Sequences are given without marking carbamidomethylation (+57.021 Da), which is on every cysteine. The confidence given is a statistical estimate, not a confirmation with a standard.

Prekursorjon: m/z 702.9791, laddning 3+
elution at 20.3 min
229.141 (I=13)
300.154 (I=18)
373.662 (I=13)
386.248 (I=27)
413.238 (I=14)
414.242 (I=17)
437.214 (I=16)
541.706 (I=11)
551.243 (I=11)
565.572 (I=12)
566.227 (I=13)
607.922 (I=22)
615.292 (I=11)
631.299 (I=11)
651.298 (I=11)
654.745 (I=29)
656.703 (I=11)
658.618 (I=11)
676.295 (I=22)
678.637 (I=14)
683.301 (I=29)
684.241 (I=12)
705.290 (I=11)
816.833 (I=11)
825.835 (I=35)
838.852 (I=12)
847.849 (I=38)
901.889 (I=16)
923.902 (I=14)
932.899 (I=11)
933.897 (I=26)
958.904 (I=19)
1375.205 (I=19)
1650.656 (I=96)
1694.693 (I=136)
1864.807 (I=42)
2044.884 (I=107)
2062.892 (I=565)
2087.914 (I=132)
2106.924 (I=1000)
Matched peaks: nothing assigned
Best match: no reliable match
Observed mass: 2105.915 Da

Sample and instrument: Sample from Akkermansia muciniphila ATCC BAA-835. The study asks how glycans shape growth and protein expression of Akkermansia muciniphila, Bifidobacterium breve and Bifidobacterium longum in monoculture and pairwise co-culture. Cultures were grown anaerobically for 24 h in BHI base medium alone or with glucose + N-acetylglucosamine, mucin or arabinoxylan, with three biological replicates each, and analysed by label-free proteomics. Experimental condition: strain: ATCC BAA-835; treatment: monoculture; medium: BHI base medium; material: cell pellet; time: 24 h. Digested with trypsin. Analysis was carried out on timsTOF Pro.